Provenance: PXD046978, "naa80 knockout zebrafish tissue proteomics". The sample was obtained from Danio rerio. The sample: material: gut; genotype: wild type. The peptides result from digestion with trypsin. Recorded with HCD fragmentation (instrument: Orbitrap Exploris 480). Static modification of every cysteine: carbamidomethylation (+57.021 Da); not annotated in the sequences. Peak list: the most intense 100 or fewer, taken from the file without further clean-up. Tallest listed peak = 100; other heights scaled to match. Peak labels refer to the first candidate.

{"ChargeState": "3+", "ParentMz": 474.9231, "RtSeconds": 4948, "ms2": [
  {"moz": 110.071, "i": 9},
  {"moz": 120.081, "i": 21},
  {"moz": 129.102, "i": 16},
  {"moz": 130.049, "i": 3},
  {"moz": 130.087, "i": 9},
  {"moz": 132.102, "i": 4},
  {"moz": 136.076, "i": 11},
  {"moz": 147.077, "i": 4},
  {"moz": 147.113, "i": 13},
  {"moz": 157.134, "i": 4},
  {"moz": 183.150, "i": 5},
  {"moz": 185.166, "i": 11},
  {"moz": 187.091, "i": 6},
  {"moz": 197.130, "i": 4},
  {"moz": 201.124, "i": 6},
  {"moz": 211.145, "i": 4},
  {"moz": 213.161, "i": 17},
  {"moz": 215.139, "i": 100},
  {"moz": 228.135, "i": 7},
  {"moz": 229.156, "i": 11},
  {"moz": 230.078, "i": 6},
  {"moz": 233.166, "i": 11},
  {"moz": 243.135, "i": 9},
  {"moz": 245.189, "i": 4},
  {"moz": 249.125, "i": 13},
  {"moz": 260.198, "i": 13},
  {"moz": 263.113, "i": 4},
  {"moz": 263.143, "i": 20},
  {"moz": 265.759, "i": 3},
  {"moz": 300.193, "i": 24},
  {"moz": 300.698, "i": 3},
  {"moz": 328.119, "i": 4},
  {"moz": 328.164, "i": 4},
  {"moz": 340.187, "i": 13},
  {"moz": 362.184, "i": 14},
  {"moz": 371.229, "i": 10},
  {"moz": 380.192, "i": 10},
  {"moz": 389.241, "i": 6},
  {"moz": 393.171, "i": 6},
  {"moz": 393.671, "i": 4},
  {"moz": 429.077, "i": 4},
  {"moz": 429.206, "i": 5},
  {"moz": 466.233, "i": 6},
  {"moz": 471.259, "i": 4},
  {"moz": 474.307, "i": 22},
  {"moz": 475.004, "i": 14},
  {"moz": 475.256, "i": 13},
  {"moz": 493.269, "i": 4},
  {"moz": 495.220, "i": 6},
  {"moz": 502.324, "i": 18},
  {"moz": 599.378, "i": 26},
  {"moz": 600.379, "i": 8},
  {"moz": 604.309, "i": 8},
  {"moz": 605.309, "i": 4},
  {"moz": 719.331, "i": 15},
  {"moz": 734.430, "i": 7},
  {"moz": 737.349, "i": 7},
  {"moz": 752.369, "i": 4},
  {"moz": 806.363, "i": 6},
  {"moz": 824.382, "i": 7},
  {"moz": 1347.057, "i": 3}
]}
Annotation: imm H at 110.071, y1-H2O at 129.102, y1-NH3 at 130.087, y1 at 147.113, int(PL-CO) at 183.150, int(PL) at 211.145, a2 at 215.139, b2 at 243.135, y2 at 260.198, y5^2+ at 300.193, y5^2+ M+1 at 300.698, int(PLE) at 340.187, b3-H2O at 362.184, y3-H2O at 371.229, b3 at 380.192, y3 at 389.241, int(HLED) at 495.220, y4 at 502.324, y5 at 599.378, y5 M+1 at 600.379, b5-H2O at 604.309, b5-H2O M+1 at 605.309, b6-H2O at 719.331, b6 at 737.349, b7-H2O at 806.363, b7 at 824.382
Top candidate: ELHLEDSPLELK
Conf.: high
Alternatives: n/a
Modifications: none
Matched intensity: 57%
Cleavages seen: 8 of 11
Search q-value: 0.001
Organism: Danio rerio
Neutral mass: 1421.747 Da
Residues the ladder does not order: E1-L2, L4-D6